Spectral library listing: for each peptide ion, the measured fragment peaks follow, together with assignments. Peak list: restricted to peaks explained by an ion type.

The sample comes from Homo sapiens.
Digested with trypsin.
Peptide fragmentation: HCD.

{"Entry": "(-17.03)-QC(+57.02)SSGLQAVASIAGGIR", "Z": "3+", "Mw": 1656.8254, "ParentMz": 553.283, "peak_mz": [914.539,843.506,815.330,744.435,673.402,616.239,586.364,503.155,485.145,473.284,402.246,359.102,329.181,299.172,272.070,244.075,242.149,175.119,101.071], "intensity": [27,30,36,100,72,28,24,22,41,97,66,20,31,24,45,33,34,48,48], "ann": ["y(10)+","y(9)+","b(8)+","y(8)+","y(7)+","b(6)+","y(6)+","b(5)+","b(5)-H2O+","y(5)+","y(4)+","b(3)+","int AVAS","int GLQ","b(2)+","a(2)+","int AVA","y(1)+","immonium Q"]}
Estimated confidence: 0.99